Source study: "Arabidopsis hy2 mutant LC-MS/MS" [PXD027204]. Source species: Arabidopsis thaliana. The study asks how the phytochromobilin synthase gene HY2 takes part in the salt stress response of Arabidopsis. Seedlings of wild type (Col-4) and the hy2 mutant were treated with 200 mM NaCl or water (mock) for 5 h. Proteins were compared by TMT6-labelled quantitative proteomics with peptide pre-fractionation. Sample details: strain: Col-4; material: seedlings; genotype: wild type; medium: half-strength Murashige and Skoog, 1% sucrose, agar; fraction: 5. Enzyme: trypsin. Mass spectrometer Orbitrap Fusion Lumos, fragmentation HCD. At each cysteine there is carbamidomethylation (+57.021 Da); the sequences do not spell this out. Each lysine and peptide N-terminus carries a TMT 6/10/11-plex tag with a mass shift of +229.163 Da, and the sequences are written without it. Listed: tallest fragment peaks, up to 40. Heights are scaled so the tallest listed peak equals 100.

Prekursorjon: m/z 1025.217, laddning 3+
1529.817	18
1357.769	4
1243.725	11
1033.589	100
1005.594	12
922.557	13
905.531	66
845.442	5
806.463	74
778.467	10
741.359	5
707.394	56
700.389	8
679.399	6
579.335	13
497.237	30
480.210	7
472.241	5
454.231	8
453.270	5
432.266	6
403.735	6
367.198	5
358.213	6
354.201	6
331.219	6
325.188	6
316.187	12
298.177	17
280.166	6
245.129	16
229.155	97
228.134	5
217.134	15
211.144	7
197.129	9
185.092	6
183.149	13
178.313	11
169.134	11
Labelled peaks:
1033.589 b7+
229.155 y2+
806.463 b5+
905.531 b6+
707.394 b4+
497.237 internal-PINGD
1529.817 b12+
298.177 y3-H2O+
245.129 internal-PF
217.134 internal-PF-CO
579.335 b3+
316.187 y3+
1005.594 a7+
169.134 internal-PV-CO
1243.725 b9+
778.467 a5+
197.129 internal-PV
700.389 y7+
211.144 y2-H2O+
432.266 b2+
679.399 a4+
358.213 internal-PFI
325.188 internal-VQP
185.092 internal-SP
331.219 b1+
472.241 internal-PVTSS
228.134 internal-QV
1357.769 b10+
Sequence: TTFQVVQPINGDPFIGSLETPVTSSPL, 0.99
PTMs: only the fixed ones | Formula: C137[13C]4H222N31[15N]O44 | Backbone bonds with an ion: 13 of 26 | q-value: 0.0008 | Source protein: Photosystem I reaction center subunit XI, chloroplastic (PSAL, Q9SUI4) | Precursor neutral mass: 3072.629 Da | Stretches of unproven order: P8-I9, G11-D12, P13-T20, P21-S24, P26-L27